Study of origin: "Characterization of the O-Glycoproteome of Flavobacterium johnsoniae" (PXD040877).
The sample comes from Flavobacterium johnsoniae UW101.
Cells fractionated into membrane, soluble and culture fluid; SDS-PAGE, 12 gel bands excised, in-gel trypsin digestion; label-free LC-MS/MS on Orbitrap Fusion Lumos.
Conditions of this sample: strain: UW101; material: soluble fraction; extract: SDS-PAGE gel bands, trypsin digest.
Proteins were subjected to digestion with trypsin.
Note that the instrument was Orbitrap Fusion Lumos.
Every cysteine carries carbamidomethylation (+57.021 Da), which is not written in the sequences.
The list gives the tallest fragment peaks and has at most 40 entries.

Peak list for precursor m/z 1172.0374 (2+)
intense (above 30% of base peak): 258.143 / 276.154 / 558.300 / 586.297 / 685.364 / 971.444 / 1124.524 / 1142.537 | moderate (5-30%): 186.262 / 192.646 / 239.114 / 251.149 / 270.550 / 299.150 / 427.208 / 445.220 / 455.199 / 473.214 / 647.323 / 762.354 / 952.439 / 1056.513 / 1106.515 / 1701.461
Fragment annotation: 276.154 is y2 +EK; 647.323 is y5 +ELE; 762.354 is y6 +D; 473.214 is b4; 586.297 is b5 +L; 685.364 is b6 +V; 258.143 is y2-H2O; 455.199 is b4-H2O; 445.220 is a4; 558.300 is a5
Proposed sequence: YATHLVYM(+15.99)TNANSVDELEEK
Match probability: 0.90
Mass error: -5.7 ppm | Share of listed intensity explained: 46% | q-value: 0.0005 | Protein: Probable potassium transport system protein Kup (kup, A5FAI5) | Location: 477-496 | Taxon: Flavobacterium johnsoniae | Neutral mass: 2342.060 Da